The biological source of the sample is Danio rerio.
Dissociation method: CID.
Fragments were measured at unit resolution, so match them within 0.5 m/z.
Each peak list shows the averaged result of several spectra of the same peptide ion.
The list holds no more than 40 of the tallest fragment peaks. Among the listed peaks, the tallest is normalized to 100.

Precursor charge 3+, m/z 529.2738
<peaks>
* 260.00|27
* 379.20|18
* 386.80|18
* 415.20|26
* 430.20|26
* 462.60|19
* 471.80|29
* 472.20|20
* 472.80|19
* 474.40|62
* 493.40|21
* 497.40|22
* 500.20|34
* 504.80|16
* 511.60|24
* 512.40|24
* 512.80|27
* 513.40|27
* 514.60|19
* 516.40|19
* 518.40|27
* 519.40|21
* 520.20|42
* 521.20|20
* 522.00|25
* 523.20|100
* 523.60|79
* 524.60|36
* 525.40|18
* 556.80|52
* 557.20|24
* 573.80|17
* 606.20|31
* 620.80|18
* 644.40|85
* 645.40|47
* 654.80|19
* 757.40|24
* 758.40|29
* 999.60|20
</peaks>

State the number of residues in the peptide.
15 residues long.

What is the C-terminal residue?
Lysine (K).

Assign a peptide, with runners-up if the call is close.
VGVEQDEGQGIVDLK
Certainty: 99%

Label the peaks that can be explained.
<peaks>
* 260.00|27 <y2>
* 379.20|18 <b7²⁺>
* 386.80|18 <y7²⁺>
* 415.20|26 <y8²⁺>
* 430.20|26 <none>
* 462.60|19 <none>
* 471.80|29 <b9²⁺>
* 472.20|20 <none>
* 472.80|19 <none>
* 474.40|62 <y4>
* 493.40|21 <none>
* 497.40|22 <none>
* 500.20|34 <b10²⁺>
* 504.80|16 <none>
* 511.60|24 <none>
* 512.40|24 <none>
* 512.80|27 <none>
* 513.40|27 <b5>
* 514.60|19 <none>
* 516.40|19 <none>
* 518.40|27 <none>
* 519.40|21 <none>
* 520.20|42 <none>
* 521.20|20 <none>
* 522.00|25 <none>
* 523.20|100 <prec-H2O³⁺>
* 523.60|79 <none>
* 524.60|36 <none>
* 525.40|18 <none>
* 556.80|52 <b11²⁺>
* 557.20|24 <none>
* 573.80|17 <none>
* 606.20|31 <b12²⁺>
* 620.80|18 <none>
* 644.40|85 <y6>
* 645.40|47 <y6 isotope>
* 654.80|19 <b13-H2O²⁺>
* 757.40|24 <b7>
* 758.40|29 <none>
* 999.60|20 <b10>
</peaks>